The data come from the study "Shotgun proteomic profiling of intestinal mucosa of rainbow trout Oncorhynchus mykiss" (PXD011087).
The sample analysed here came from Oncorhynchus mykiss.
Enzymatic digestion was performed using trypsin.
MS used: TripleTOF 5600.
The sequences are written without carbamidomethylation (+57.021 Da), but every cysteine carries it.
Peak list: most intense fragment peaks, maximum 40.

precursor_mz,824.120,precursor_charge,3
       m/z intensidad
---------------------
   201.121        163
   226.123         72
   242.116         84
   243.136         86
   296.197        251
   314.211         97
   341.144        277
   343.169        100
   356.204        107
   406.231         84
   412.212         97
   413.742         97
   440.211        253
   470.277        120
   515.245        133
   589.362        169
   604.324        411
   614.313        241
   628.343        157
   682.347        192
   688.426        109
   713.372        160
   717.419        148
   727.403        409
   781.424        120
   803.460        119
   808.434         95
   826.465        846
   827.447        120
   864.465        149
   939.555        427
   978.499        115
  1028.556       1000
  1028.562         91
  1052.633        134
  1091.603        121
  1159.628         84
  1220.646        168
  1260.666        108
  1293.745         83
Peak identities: 296.20: LLS-H2O internal, 314.21: LLS internal, 515.25: PTSTQ internal, 589.36: y5, 682.35: PQDVLE internal, 688.43: y6, 727.40: b7, 803.46: y7, 826.47: b8, 939.56: b9, 1028.56: y9, 1052.63: b10, 1260.67: y11, 1293.75: b13-H2O
Shortlist:
* LPTSTQVVLLSATMPQDVLEVTK (fairly high)
Mods: none
Elemental formula: C109H188N26O36S
Share of listed intensity explained: 41%
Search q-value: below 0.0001
Observed mass: 2469.338 Da